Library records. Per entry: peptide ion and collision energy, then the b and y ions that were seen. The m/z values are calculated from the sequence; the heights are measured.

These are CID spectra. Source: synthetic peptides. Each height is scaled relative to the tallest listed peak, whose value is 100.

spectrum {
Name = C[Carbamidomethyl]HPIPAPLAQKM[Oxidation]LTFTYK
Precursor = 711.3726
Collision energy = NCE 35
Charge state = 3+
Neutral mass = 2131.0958
#ProductMz	relative abundance	ion
298.097	16	b2
387.192	1	b7^2
508.234	2	b4
659.340	2	y5
676.324	3	b6
680.847	2	b12^2
728.897	2	y12^2
772.424	2	y6
812.942	29	y14^2
861.447	1	b15^2
869.484	2	y15^2
886.460	15	b8
911.971	1	b16^2
918.010	100	y16^2
919.459	42	y7
957.497	1	b9
1047.554	1	y8
1085.556	2	b10
}

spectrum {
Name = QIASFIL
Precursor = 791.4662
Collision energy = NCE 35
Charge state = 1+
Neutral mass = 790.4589
#ProductMz	relative abundance	ion
242.150	2	b2
245.186	1	y2
313.187	6	b3
392.254	1	y3
400.219	4	b4
479.286	2	y4
547.287	30	b5
550.324	6	y5
660.372	100	b6
}

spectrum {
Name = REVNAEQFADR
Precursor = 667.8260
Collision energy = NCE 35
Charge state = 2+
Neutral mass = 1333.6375
#ProductMz	relative abundance	ion
286.151	3	b2
290.146	2	y2
350.175	1	b6^2
361.183	2	y3
385.219	3	b3
414.204	1	b7^2
487.738	4	b8^2
499.262	8	b4
508.251	5	y4
525.254	5	y9^2
570.299	9	b5
580.770	1	b10^2
589.775	2	y10^2
636.310	33	y5
699.342	35	b6
765.353	7	y6
827.401	23	b7
836.390	9	y7
950.433	9	y8
974.469	14	b8
1045.506	12	b9
1049.501	16	y9
1160.533	100	b10
1178.544	23	y10
}

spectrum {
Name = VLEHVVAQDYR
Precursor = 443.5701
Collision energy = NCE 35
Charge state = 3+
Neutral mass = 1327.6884
#ProductMz	relative abundance	ion
175.119	5	y1
213.160	16	b2
227.108	2	y3^2
289.668	4	b5^2
291.138	11	y4^2
326.656	21	y5^2
338.182	73	y2
339.203	30	b6^2
342.202	1	b3
374.721	19	b7^2
376.190	6	y6^2
425.725	10	y7^2
453.209	28	y3
479.261	8	b4
494.254	6	y8^2
496.264	28	b9^2
558.775	100	y9^2
578.330	21	b5
581.268	36	y4
615.317	43	y10^2
652.305	43	y5
677.398	27	b6
748.435	14	b7
751.373	7	y6
850.442	3	y7
}

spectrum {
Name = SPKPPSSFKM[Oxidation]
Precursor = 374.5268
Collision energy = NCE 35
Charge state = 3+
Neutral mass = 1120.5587
#ProductMz	relative abundance	ion
157.097	22	b3^2
185.092	22	b2
254.150	33	b5^2
264.628	33	y4^2
294.148	11	y2
297.666	78	b6^2
341.182	22	b7^2
356.670	44	y6^2
410.240	22	b4
441.217	44	y3
469.244	67	y8^2
507.293	11	b5
517.771	56	y9^2
528.249	100	y4
615.281	22	y5
}